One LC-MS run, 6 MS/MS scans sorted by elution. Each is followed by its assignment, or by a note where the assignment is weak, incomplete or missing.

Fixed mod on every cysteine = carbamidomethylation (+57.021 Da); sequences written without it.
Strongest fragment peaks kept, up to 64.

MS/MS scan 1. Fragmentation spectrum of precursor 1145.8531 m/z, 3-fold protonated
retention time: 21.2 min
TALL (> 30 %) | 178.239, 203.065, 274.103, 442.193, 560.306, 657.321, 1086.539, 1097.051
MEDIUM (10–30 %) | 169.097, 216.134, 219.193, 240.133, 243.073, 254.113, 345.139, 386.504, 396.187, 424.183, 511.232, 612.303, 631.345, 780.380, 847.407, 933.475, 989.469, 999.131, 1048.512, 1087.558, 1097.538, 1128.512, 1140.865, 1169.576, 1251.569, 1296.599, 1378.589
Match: SDAAPAASDSKPSSAEPAPSSKET[+79.9663]PAASEAPSSAAK
Assignment confidence: leaning, 70%
Could also be: SDAAPAASDSKPSSAEPAPSS[+79.9663]KETPAASEAPSSAAK (doubtful, 5%); SDAAPAASDSKPSSAEPAPS[+79.9663]SKETPAASEAPSSAAK (doubtful, 5%)
Peak identities under the best match: 1086.539 y12; 274.103 b3; 560.306 y6; 203.065 b2; 442.193 b5; 847.407 y9; 240.133 internal AAP; 933.475 y20-H3PO4²⁺; 1169.576 y13-H3PO4; 169.097 internal AP; 631.345 y7; 424.183 b5-H2O; 1378.589 y14-H2O; 345.139 b4; 216.134 internal SK

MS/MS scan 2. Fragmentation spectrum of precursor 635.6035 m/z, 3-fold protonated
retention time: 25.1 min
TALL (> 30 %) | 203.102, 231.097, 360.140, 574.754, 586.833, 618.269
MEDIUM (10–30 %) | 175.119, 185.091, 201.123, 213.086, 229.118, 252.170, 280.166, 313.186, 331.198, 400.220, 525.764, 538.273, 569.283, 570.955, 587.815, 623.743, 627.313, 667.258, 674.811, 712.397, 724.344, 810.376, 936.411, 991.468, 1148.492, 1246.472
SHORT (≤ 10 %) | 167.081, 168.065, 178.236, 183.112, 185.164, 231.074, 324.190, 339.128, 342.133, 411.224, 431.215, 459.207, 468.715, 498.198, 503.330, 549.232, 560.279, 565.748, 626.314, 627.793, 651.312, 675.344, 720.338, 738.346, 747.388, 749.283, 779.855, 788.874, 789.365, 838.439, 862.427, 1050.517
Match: TEEVLSPDGS[+79.9663]PSKS[+79.9663]PSK
Assignment confidence: fairly confident, 90%
Could also be: TEEVLSPDGS[+79.9663]PSKSPS[+79.9663]K (doubtful, 10%)
Mass error: +1.7 ppm
Intensity explained: 61%
Cleavages seen: 8 of 16
Order not fixed by the main ion series: T1-E2, P7-S10, P11-K13, P15-K17
Peak identities under the best match: 203.102 a2; 231.097 b2; 360.140 b3; 574.754 y11-H3PO4²⁺; 618.269 y12-H3PO4²⁺; 331.198 y3; 400.220 y4-H3PO4; 201.123 internal LS; 185.091 internal SP; 229.118 internal EV; 623.743 y11²⁺; 1148.492 y11-H3PO4; 674.811 y13-H3PO4²⁺; 810.376 y7; 667.258 y12²⁺; 213.086 b2-H2O; 712.397 y7-H3PO4; 724.344 y14-H3PO4²⁺; 1246.472 y11; 936.411 y9-H3PO4; 313.186 y3-H2O; 183.112 internal LS-H2O; 498.198 y4; 468.715 y9-H3PO4²⁺; 167.081 internal SP-H2O; 459.207 b4; 431.215 a4; 788.874 y15-H3PO4²⁺; 342.133 b3-H2O

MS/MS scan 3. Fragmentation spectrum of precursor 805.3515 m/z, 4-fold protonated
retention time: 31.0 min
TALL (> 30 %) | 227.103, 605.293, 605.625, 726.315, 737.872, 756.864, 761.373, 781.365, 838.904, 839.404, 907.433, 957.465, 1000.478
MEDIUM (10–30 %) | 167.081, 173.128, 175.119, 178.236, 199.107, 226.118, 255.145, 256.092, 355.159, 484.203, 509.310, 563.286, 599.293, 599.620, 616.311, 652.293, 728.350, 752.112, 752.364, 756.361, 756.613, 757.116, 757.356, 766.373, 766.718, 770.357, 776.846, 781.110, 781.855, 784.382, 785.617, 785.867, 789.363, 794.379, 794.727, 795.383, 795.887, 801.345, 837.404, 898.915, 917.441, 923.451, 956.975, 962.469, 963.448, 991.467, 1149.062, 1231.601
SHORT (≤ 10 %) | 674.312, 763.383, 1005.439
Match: GS[+79.9663]ESGRST[+79.9663]PSLSVHSDSRPPSSTYQQAPR
Assignment confidence: doubtful, 25%
Could also be: GSES[+79.9663]GRST[+79.9663]PSLSVHSDSRPPSSTYQQAPR (doubtful, 20%); GSESGRS[+79.9663]T[+79.9663]PSLSVHSDSRPPSSTYQQAPR (doubtful, 15%); GS[+79.9663]ESGRS[+79.9663]TPSLSVHSDSRPPSSTYQQAPR (doubtful, 5%)
Peak identities under the best match: 907.433 y16²⁺; 839.404 y15²⁺ 13C; 737.872 y13²⁺; 838.904 y15²⁺; 605.625 y16³⁺ 13C; 605.293 y16³⁺; 1000.478 y18²⁺; 1231.601 y11; 795.887 y14²⁺ 13C; 1149.062 y21²⁺; 795.383 y14²⁺; 255.145 y2-NH3; 991.467 y18-H2O²⁺; 175.119 y1; 956.975 y17²⁺; 766.373 y21³⁺; 898.915 y16-NH3²⁺; 256.092 b3-H3PO4; 616.311 y11²⁺

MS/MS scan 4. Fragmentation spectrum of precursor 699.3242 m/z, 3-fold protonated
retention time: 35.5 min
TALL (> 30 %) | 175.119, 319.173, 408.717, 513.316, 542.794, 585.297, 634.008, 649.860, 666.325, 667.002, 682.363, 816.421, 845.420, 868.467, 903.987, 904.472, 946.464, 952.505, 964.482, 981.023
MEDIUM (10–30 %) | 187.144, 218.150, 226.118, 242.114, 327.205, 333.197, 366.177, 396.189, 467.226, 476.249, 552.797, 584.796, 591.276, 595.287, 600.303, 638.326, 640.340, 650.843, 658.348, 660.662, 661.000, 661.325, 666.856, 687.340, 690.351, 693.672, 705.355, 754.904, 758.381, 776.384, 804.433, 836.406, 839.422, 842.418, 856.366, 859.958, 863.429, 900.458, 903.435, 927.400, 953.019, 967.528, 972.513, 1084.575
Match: LSRS[+79.9663]RTAS[+79.9663]LTSAASIDGSR
Assignment confidence: doubtful, 10%
Could also be: LS[+79.9663]RSRTAS[+79.9663]LTSAASIDGSR (doubtful, 10%); LSRS[+79.9663]RTASLT[+79.9663]SAASIDGSR (doubtful, 5%); LSRSRTAS[+79.9663]LTS[+79.9663]AASIDGSR (doubtful, 5%)
Peak identities under the best match: 964.482 y10; 319.173 y3; 946.464 y10-H2O; 175.119 y1; 845.420 y9-H2O; 863.429 y9; 687.340 y7-H2O; 705.355 y7; 758.381 y8-H2O; 776.384 y8

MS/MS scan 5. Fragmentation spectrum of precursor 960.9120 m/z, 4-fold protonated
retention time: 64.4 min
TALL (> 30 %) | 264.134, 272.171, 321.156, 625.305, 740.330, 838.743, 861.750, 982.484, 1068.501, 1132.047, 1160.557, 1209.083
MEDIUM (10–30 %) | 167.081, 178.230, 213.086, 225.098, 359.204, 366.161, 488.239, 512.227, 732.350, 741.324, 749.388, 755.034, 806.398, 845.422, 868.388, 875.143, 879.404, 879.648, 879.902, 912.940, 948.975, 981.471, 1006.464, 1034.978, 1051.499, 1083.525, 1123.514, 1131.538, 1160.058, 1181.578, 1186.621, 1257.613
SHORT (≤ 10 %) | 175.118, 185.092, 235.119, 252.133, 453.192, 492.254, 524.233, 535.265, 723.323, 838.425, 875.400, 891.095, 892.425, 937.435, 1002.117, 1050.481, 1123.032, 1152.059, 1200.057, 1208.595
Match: MPHSAS[+79.9663]FPDVDTTSNYHAQDYGSALSLQDHESPR
Assignment confidence: leaning, 65%
Could also be: MPHSASFPDVDTTS[+79.9663]NYHAQDYGSALSLQDHESPR (doubtful, 5%)
Peak identities under the best match: 1068.501 y9; 625.305 y5; 740.330 y6; 272.171 y2; 868.388 y7; 981.471 y8; 359.204 y3; 366.161 b3; 1181.578 y10; 488.239 y4; 1050.481 y9-H2O; 937.435 y17²⁺; 524.233 b5; 175.118 y1; 453.192 b4

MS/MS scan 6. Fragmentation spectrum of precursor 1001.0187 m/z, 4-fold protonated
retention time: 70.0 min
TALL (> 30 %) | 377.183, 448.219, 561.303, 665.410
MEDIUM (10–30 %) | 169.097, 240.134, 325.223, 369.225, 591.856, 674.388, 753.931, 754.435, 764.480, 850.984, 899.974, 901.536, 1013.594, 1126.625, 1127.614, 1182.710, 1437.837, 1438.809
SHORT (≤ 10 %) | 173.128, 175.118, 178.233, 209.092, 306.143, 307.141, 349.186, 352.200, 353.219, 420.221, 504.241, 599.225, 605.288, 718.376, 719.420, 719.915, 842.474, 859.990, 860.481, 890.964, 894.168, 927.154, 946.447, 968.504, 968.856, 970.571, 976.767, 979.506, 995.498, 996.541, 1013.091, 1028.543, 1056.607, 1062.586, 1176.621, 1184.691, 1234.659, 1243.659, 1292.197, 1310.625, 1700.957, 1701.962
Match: [-17.0265]-QPPAALIKPASS[+79.9663]PPSQSASPVKPPS[+79.9663]PGTPALHVPAKPPR
Assignment confidence: tentative, 50%
Could also be: [-17.0265]-QPPAALIKPAS[+79.9663]SPPSQSASPVKPPS[+79.9663]PGTPALHVPAKPPR (doubtful, 15%); [-17.0265]-QPPAALIKPASSPPS[+79.9663]QSASPVKPPS[+79.9663]PGTPALHVPAKPPR (doubtful, 15%); [-17.0265]-QPPAALIKPASSPPSQS[+79.9663]ASPVKPPS[+79.9663]PGTPALHVPAKPPR (doubtful, 15%)
Peak identities under the best match: 665.410 y6; 448.219 b5; 561.303 b6; 377.183 b4; 754.435 y15-H3PO4²⁺ 13C; 369.225 y3; 1126.625 b12-H3PO4; 901.536 y8; 850.984 y17-H3PO4²⁺; 240.134 internal PAA; 1182.710 y11; 753.931 y15-H3PO4²⁺; 764.480 y7; 674.388 b7; 1437.837 y14; 1013.594 y20-H3PO4²⁺ 13C; 325.223 internal PVK; 169.097 internal PA; 591.856 y11²⁺; 899.974 y17²⁺; 209.092 b2; 306.143 b3; 719.420 y14²⁺; 1701.962 y17-H3PO4 13C; 352.200 y3-NH3; 1013.091 y20-H3PO4²⁺; 970.571 b10; 353.219 internal PAAL; 890.964 b19-H3PO4²⁺; 1700.957 y17-H3PO4; 349.186 a4; 175.118 y1; 420.221 a5; 1056.607 y21-H3PO4²⁺

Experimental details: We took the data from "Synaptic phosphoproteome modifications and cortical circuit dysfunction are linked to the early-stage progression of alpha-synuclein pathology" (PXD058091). The sample comes from Mus musculus. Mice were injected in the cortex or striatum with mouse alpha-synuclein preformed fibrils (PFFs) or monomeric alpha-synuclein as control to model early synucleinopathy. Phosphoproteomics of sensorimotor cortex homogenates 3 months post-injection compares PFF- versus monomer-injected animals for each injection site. The sample: strain: C57; material: sensorimotor cortex homogenate; treatment: alpha-synuclein preformed fibrils; time: 3 months post-injection; extract: phosphopeptide enrichment (PolyMAC). The proteins had been digested by trypsin. Spectra from Orbitrap Fusion Lumos, fragmentation method HCD.